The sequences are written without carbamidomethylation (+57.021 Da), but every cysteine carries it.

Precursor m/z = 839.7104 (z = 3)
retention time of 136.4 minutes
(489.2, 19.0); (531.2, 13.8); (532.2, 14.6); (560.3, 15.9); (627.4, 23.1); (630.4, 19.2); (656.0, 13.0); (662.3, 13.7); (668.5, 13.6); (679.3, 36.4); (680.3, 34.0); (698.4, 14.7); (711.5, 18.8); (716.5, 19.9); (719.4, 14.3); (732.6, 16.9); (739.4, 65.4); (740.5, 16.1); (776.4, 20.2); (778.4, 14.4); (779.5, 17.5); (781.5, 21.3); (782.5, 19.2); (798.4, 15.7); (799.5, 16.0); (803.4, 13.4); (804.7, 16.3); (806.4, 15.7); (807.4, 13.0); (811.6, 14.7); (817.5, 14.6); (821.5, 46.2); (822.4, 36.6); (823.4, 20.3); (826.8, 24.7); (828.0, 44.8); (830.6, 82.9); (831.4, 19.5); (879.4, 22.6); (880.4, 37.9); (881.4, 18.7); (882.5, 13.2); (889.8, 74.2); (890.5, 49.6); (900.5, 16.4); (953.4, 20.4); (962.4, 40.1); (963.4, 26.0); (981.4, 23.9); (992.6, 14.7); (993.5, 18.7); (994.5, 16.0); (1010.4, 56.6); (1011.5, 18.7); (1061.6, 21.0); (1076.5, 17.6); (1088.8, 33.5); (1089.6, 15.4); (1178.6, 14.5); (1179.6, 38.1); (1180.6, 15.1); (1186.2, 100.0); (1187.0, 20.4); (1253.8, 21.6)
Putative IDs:
#1 ALYDFEPENEGELGFNEGDMIK	90%
Modifications: none | Theoretical neutral mass: 2516.1053 Da | Intensity explained: 24% | Bonds covered: 5 of 21 | Neutral mass: 2516.109 Da | Order not fixed by the main ion series: A1-E6, P7-L13, N16-I21
Peak assignments:
489.2  y4-NH3
739.4  b6
740.5  b6 isotope
806.4  y7
889.8  y16++
953.4  y8
1010.4  y9
1011.5  y9 isotope
1186.2  b21++

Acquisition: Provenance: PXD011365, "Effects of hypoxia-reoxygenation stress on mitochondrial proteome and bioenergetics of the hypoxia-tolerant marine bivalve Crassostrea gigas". Material from Magallana gigas was analysed. The sample: material: gill mitochondria; extract: phosphoprotein-enriched mitochondrial proteins. The digestion used trypsin. The fragments were produced by CID. Fragments were measured at unit resolution, so match them within 0.5 m/z.